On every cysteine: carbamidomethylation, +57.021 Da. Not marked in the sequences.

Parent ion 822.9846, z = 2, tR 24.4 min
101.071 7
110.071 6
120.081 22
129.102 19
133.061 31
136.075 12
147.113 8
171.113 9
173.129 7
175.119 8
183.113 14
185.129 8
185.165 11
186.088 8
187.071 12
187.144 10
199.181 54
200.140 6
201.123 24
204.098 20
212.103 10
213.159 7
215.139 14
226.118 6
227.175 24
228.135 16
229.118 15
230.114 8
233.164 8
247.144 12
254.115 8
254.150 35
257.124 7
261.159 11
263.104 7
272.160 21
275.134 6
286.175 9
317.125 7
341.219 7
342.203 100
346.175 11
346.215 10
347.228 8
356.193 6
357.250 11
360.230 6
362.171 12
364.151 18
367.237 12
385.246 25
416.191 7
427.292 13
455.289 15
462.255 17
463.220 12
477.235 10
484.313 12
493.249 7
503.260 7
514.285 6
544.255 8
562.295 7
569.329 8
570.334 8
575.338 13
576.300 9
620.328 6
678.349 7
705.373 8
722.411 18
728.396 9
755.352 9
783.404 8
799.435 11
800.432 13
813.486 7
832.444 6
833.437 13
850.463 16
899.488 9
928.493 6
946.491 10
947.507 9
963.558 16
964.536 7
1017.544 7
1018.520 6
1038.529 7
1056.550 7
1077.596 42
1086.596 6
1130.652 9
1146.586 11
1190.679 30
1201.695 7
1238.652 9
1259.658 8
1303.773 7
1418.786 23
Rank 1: IIDILNIQFIDTVK
Estimated probability: 99%
Close rivals: nothing close
Formula: C77H129N17O22; Theoretical neutral mass: 1643.9498 Da; Mass error: +2.9 ppm; Matched intensity: 40%; Backbone bonds with an ion: 11 of 13; Source protein: Polyphosphate kinase (ppk, Q9KU07); Taxon: Vibrio cholerae; Precursor neutral mass: 1643.955 Da
Peak identities: y1 147.113, y3 347.228, y4 462.255, y5 575.338, y6 722.411, y7 850.463, y8 963.558, y9 1077.596, y10 1190.679, y11 1303.773, y12 1418.786, b2 227.175, b3 342.203, b4 455.289, y1-H2O 129.102, y6-NH3 705.373, y7-H2O 832.444, y7-NH3 833.437, a2 199.181, a4 427.292, int ILN 341.219, int NIQ 356.193, int FIDT 477.235, int NIQF 503.260, imm. Q 101.071, imm. F 120.081

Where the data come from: Organism: Vibrio cholerae O1 biovar El Tor str. N16961. Recorded for this sample: strain: N16961; material: membrane fraction; fraction: gel band 10. Proteins were cut into peptides with trypsin. The data come from Orbitrap Fusion Lumos.